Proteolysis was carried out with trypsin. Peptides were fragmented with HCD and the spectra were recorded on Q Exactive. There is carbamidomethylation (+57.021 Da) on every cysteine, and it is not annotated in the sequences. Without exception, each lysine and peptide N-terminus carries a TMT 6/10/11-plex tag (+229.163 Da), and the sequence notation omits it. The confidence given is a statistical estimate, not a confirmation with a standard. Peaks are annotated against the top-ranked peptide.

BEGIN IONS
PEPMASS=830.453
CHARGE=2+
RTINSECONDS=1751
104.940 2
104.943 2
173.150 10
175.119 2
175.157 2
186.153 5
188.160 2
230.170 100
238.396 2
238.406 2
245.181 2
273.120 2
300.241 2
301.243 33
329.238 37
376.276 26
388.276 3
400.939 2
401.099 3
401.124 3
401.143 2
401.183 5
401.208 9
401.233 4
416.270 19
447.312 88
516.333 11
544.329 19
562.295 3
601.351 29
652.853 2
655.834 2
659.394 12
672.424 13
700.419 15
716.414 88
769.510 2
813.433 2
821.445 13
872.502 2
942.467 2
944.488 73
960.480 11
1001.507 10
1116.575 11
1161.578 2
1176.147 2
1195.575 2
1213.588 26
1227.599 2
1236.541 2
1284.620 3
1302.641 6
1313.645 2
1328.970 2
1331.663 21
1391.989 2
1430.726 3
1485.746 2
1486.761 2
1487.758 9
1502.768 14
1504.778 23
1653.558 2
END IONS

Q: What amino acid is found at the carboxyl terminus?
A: Lysine (K)

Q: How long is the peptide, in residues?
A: Number of residues: 12.

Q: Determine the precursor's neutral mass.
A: It comes to 1658.891 Da, via (m/z − 1.00728) × 2.

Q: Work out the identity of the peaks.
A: {"y(1) +K": 376.276, "y(2) +A": 447.312, "y(4) +PD": 659.394, "y(5) +G": 716.414, "y(7) +ED": 960.480, "y(9) +GV": 1116.575, "y(11) +SQ": 1331.663, "b(1) +V": 329.238, "b(2) +S": 416.270, "b(3) +Q": 544.329, "b(4) +G": 601.351, "b(5) +V": 700.419, "b(7) +ED": 944.488, "b(8) +G": 1001.507, "b(10) +PD": 1213.588, "b(11) +A": 1284.620, "y(6)-H2O": 813.433, "y(7)-H2O": 942.467, "y(10)-NH3": 1227.599, "y(11)-H2O": 1313.645, "b(10)-H2O": 1195.575, "a(1)": 301.243, "a(2)": 388.276, "a(3)": 516.333, "a(5)": 672.424, "precursor-H2O++": 821.445, "int. SQG": 273.120, "intact tag": 230.170}

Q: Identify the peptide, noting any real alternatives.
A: VSQGVEDGPDAK (0.99)

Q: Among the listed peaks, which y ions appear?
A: y1, y2, y4, y5, y7, y9 and y11.

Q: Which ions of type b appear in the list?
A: b1, b2, b3, b4, b5, b7, b8, b10 and b11.

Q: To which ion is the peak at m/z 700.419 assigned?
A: m/z 700.419 = b(5); the first 5 residues (VSQGV), charge 1+.